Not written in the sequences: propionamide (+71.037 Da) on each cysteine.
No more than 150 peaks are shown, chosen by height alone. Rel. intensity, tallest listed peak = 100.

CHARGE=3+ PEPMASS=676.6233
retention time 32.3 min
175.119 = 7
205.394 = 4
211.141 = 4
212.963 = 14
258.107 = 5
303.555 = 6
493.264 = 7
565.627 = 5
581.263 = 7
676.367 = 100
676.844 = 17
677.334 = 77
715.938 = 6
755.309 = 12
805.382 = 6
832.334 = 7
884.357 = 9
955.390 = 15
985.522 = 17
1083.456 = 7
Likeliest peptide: EAEETQSGLQAECDQYR
How sure: 90%
Mods: only the fixed ones
Monoisotopic mass: 2026.8538 Da
Backbone bonds with an ion: 7 of 16
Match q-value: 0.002
Protein match: Ribosome binding protein 1 (RRBP1, F1MDC1)
Residues: 1265-1281
Neutral mass: 2026.848 Da
Order not shown by the fragments: E1-G8, D14-Y16
Marked peaks:
955.390  y7
755.309  y5
884.357  y6
581.263  y4
175.119  y1
1083.456  y8
832.334  b8

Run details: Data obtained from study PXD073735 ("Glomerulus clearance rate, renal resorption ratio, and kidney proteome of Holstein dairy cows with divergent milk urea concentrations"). Biological source: Bos taurus. Sample conditions: strain: German Holstein; material: kidney cortex and medulla; medium: total mixed ration, 15% crude protein. The proteins had been digested by trypsin. MS/MS acquired on Q Exactive HF.